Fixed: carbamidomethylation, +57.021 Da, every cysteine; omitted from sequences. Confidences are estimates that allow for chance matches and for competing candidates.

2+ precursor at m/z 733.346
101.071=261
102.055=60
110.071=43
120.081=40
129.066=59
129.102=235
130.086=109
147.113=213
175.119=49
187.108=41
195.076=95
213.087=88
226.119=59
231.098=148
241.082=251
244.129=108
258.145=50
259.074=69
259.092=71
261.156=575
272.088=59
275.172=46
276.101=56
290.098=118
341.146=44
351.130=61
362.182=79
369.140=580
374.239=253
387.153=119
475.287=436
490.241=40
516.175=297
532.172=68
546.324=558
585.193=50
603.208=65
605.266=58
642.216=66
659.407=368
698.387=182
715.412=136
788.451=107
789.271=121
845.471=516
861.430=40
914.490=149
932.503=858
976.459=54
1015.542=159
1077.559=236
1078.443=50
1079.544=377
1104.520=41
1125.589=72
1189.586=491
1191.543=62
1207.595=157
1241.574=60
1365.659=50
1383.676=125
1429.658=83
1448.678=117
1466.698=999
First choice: EEQM[Oxidation]SGEIATLNK (99%)
Modifications: oxidation on M4
Chemical formula: C59H100N16O25S
Explained intensity: 68%
Cleavages seen: 11 of 12
Measured neutral mass: 1464.677 Da
Order not shown by the fragments: none
Interpreted peaks: imm Q = 101.07 | a1 = 102.06 | y1-H2O = 129.10 | y1-NH3 = 130.09 | y1 = 147.11 | a2 = 231.10 | b2-H2O = 241.08 | y2-NH3 = 244.13 | b2 = 259.09 | y2 = 261.16 | QM[Oxidation] internal = 276.10 | b3-H2O = 369.14 | y3 = 374.24 | b3 = 387.15 | y4 = 475.29 | b4-H2O = 516.18 | y5 = 546.32 | b5-H2O = 603.21 | y6 = 659.41 | y7 = 788.45 | b7-H2O = 789.27 | y8 = 845.47 | y9-H2O = 914.49 | y9 = 932.50 | y10-CH4SO = 1015.54 | y10 = 1079.54 | y11-H2O = 1189.59 | y11 = 1207.60

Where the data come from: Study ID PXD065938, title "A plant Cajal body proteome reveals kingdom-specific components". Organism(s): Nicotiana benthamiana. Conditions of this sample: material: leaf nuclear fractions and isolated Cajal bodies; extract: fluorescence-activated sorted nuclei and particles, crosslink reversed; method: label-free, Orbitrap Exploris 480, top20 HCD; pooled peak list. Enzymatic digestion was performed using trypsin. Fragments with a clear isotope pattern were recalculated as singly charged ions.